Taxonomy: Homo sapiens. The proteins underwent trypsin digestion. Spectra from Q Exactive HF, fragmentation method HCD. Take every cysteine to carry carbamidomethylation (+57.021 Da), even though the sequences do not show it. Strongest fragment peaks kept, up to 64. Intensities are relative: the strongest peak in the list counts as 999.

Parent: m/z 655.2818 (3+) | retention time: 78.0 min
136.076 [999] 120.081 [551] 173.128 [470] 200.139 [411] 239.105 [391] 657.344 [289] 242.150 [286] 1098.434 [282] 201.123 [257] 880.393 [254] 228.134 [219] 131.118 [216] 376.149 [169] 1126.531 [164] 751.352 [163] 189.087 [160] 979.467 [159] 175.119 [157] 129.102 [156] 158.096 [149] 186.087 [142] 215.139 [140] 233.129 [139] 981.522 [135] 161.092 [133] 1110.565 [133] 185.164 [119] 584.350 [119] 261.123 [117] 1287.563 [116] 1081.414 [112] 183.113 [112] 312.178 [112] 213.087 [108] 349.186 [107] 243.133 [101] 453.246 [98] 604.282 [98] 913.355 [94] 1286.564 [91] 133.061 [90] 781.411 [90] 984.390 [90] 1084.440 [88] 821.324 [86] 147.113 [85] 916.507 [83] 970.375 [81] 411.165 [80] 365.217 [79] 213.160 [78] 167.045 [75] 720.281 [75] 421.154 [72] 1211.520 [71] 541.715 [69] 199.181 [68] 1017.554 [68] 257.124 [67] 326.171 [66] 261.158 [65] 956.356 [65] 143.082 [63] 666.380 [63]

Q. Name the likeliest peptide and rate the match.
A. TSNDPYCFVEFYEHR
Assignment confidence: 99%
Could also be: none

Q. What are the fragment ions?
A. 120.081 = imm(F), 136.076 = imm(Y), 161.092 = a2, 175.119 = y1, 189.087 = b2, 312.178 = y2, 376.149 = int(DPY), 421.154 = int(PYC), 604.282 = y4, 751.352 = y5, 880.393 = y6, 979.467 = y7, 1084.440 = b9, 1126.531 = y8, 1286.564 = y9, 1287.563 = y9 13C